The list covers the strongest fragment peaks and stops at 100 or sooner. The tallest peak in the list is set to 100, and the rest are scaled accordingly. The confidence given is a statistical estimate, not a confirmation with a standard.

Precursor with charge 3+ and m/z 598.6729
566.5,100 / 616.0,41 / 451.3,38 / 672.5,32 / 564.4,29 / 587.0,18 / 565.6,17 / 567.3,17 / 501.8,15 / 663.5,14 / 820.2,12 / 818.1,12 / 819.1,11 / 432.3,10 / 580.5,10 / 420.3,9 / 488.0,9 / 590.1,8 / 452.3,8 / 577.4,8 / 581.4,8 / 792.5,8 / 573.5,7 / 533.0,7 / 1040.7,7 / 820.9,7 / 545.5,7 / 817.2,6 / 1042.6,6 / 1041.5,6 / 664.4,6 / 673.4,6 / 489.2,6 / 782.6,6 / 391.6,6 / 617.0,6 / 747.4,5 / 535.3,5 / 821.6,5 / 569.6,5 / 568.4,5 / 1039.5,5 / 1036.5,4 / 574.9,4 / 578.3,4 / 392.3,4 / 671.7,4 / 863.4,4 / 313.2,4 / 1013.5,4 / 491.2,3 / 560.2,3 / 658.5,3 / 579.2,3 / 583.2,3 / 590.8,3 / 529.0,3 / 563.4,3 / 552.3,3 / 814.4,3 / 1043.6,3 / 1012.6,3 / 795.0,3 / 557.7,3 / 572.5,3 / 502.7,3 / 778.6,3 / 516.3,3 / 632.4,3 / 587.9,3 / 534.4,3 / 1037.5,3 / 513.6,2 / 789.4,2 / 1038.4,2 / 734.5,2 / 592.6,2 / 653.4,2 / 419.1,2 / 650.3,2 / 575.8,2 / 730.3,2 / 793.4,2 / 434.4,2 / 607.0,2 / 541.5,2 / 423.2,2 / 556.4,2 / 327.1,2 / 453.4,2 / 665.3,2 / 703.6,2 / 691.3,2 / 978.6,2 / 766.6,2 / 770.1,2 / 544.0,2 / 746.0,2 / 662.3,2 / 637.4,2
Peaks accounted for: 451.3 [y(1) +K(+304.21)] | 564.4 [y(2) +L] | 663.5 [y(3) +V] | 792.5 [y(4) +E] | 1012.6 [y(6) +GY] | 516.3 [b(2) +(+304.21)-NP] | 653.4 [b(3) +H] | 420.3 [b(5)++ +EG] | 501.8 [b(6)++ +Y] | 566.5 [b(7)++ +E] | 616.0 [b(8)++ +V] | 672.5 [b(9)++ +L] | 452.3 [y(1) 13C] | 664.4 [y(3) 13C] | 793.4 [y(4) 13C]
Best candidate: (+304.21)-NPHEGYEVLK(+304.21)
Posterior probability: 0.99
Also possible: nothing close
Molecular formula: C69[13C]14H130N16[15N]4O23; Calculated mass: 1792.9969 Da; Explained intensity: 44%; Source protein: C1q-related factor (C1QL1, O75973); Residues: 138-147; Observed mass: 1792.997 Da; Residues whose order the peaks leave open: N1-P2

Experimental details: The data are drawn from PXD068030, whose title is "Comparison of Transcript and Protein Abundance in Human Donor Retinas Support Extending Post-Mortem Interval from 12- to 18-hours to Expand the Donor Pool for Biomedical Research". The sample material stems from Homo sapiens. The sample: material: retina (macular punch inferior to fovea); mixed in multiplex: post-mortem interval 12 h and 18 h, 7 donors; fraction: high pH fraction 22% acetonitrile. Digestion: trypsin. Data were collected with CID fragmentation on Orbitrap Eclipse. Fragments were measured at unit resolution, so match them within 0.5 m/z.